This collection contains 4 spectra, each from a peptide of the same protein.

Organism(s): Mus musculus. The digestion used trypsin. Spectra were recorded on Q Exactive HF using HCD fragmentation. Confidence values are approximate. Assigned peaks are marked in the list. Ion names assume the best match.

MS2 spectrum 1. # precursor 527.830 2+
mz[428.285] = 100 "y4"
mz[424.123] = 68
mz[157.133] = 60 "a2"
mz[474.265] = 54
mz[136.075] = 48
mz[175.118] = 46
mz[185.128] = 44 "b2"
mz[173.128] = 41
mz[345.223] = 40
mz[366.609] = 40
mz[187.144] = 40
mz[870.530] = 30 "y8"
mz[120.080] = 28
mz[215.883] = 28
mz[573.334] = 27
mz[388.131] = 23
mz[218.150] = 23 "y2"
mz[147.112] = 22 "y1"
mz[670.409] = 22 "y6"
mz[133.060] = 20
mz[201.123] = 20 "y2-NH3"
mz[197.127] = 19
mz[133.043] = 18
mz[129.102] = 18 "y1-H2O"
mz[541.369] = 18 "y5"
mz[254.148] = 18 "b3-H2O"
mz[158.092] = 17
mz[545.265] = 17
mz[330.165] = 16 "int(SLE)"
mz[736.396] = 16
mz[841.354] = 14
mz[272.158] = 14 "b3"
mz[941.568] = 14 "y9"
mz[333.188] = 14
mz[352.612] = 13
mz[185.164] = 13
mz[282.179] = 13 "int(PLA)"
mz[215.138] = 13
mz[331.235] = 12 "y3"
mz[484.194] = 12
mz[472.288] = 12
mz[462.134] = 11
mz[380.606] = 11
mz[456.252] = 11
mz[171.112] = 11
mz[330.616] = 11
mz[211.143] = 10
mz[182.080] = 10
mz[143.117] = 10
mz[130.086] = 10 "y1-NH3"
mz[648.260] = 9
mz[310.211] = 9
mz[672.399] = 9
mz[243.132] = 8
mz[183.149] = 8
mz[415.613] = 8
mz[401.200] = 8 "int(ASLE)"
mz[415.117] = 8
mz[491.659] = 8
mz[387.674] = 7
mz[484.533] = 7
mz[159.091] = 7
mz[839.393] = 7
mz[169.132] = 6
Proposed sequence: IASLEIPLAK
Match confidence: 99%

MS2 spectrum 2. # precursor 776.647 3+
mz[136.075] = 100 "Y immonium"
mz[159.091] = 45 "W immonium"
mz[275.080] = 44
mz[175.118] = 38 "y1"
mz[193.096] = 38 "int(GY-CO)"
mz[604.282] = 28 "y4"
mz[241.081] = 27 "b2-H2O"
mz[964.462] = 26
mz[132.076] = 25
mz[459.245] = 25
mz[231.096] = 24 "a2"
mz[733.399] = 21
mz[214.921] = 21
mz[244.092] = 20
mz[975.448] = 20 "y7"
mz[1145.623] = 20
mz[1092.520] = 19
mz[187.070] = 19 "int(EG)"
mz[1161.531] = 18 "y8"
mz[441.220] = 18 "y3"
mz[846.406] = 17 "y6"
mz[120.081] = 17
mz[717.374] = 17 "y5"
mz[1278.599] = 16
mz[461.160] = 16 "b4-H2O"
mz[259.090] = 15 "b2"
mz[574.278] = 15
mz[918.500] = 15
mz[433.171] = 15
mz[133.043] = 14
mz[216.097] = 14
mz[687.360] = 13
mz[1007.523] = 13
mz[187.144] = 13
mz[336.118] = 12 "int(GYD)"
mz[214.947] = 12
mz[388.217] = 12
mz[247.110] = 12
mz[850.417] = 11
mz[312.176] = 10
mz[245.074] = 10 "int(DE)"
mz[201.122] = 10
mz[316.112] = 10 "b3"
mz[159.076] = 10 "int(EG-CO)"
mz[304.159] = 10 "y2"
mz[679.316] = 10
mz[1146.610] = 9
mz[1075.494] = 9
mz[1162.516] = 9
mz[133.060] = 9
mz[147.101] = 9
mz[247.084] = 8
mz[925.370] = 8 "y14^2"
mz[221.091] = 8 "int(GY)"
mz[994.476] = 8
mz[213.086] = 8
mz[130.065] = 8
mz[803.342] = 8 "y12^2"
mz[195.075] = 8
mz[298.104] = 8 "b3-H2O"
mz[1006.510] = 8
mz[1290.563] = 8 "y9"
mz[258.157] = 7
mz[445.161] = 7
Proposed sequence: EEGYDEGEEEWEEIYHER
Match confidence: 99%

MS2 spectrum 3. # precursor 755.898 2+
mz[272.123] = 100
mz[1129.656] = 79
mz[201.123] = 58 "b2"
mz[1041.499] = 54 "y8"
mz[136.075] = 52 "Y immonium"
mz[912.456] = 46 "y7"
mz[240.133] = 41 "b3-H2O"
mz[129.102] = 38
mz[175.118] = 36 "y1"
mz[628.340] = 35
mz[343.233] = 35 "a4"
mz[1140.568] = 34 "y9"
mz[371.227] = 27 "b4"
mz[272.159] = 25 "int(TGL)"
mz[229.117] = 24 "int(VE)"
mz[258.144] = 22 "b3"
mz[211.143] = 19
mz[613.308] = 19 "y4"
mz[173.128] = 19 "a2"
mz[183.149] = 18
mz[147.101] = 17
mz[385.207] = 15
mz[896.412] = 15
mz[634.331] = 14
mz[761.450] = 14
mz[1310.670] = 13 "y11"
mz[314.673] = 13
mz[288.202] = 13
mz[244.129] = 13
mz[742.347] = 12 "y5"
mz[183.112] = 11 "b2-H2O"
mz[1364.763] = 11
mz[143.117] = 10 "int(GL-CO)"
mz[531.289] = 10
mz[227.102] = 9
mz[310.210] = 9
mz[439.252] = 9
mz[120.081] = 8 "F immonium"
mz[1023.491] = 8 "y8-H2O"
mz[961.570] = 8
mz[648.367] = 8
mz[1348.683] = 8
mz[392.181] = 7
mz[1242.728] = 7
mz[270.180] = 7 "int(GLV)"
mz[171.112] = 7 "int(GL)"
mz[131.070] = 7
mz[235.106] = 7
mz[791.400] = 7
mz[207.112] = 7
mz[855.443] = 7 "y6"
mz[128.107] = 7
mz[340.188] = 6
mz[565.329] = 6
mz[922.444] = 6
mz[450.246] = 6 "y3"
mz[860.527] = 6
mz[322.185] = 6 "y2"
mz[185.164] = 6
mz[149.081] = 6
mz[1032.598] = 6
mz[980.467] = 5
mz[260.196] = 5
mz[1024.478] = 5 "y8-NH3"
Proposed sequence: VTGLVEGLEYQFR
Match confidence: 99%

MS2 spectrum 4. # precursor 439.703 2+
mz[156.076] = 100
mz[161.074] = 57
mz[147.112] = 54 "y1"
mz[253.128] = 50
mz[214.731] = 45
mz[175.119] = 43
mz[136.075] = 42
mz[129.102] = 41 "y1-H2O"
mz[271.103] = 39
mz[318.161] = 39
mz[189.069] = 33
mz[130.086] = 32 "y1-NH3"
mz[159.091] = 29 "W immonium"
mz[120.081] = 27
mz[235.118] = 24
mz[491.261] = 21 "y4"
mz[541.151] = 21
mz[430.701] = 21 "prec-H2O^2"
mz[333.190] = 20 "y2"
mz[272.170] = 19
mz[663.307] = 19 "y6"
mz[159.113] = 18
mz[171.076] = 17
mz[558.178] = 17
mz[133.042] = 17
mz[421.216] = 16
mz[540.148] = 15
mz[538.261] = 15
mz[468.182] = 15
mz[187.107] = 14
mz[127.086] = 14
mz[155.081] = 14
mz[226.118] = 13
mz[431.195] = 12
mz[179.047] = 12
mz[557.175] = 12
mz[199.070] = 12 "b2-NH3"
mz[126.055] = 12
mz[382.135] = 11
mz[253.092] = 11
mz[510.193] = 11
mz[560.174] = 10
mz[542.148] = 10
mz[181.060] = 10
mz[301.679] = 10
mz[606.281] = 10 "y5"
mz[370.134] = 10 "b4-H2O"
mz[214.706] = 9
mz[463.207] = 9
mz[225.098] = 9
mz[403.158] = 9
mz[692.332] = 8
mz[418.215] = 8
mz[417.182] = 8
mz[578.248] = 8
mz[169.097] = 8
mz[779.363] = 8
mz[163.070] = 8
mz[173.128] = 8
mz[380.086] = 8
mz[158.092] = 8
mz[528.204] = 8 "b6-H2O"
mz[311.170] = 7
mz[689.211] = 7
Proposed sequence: QSGDSAWK
Match confidence: 99%

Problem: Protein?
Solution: Titin (Ttn, A2ASS6).